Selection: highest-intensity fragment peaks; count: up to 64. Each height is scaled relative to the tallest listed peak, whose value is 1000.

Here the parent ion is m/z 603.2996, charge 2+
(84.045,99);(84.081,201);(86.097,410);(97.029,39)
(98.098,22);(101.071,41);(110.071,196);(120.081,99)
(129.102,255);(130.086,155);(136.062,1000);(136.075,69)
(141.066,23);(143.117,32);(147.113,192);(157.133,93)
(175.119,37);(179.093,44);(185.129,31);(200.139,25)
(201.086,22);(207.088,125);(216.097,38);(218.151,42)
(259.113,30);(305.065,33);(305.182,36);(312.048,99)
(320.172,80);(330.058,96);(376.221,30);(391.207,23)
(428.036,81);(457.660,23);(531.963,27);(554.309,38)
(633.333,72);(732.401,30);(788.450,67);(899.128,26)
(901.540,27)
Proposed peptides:
#1 S[Phospho]HLAELVASAK, probability 0.99
Chemical formula: C49H85N14O19P; Precursor mass error: -0.5 ppm; Share of listed intensity explained: 52%; Bonds covered: 6 of 10; Taxon: Klebsiella pneumoniae; Observed mass: 1204.585 Da; Residues the ladder does not order: S1-H2, A4-V7
Interpreted peaks:
mz,ion
84.045,Imm-E-H2O
84.081,Imm-K-NH3
86.097,Imm-L/I
110.071,Imm-H
129.102,y1-H2O
130.086,y1-NH3
147.113,y1
200.139,y2-H2O
207.088,b2-H3PO4
218.151,y2
305.065,b2
305.182,y3
320.172,b3-H3PO4
376.221,y4
391.207,b4-H3PO4
554.309,precursor-H3PO4^2
633.333,b6-H3PO4
732.401,b7-H3PO4
788.450,y8
901.540,y9

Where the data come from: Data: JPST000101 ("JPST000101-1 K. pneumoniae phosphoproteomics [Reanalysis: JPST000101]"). The sample derives from Klebsiella pneumoniae. Phosphoproteomics of bacteria using a phosphopeptide enrichment protocol designed to identify over 1000 phosphopeptides from a single bacterial sample, used to define serine/threonine phosphorylation motifs. Sample details: extract: phosphopeptide enrichment. Peptides were generated by digestion with trypsin. MS/MS acquired on TripleTOF 5600.